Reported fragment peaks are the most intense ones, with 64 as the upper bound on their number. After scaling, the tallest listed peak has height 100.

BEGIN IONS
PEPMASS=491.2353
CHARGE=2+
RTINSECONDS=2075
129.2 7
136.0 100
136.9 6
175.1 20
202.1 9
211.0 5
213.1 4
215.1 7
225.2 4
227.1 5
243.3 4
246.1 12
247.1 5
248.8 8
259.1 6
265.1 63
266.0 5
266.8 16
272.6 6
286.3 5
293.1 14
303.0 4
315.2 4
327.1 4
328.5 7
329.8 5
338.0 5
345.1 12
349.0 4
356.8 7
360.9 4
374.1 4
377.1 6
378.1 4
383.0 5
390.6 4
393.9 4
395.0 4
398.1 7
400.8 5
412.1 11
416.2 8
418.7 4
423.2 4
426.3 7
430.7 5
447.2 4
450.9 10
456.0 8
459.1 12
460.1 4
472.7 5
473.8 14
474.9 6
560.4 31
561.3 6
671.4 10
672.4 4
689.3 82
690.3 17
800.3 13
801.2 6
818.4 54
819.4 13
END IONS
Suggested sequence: YEETNVAR
P(correct): 99%
Molecular formula: C41H64N12O16 | Calculated mass: 980.4563 Da | Explained intensity: 47% | Bonds covered: 5 of 7 | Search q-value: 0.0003 | Organism: Solanum lycopersicum | Neutral mass: 980.456 Da
Ion assignments: 175.1 -> y1, 246.1 -> y2, 265.1 -> a2, 293.1 -> b2, 345.1 -> y3 or y6(2+), 560.4 -> y5, 561.3 -> y5 M+1, 671.4 -> y6-H2O, 689.3 -> y6, 690.3 -> y6 M+1, 800.3 -> y7-H2O, 801.2 -> y7-H2O M+1, 818.4 -> y7, 819.4 -> y7 M+1

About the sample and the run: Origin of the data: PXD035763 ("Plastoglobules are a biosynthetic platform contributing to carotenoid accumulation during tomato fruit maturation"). organism=Solanum lycopersicum. The protease used was trypsin. Instrument | Orbitrap Exploris 480. Fragments were measured at unit resolution, so match them within 0.5 m/z.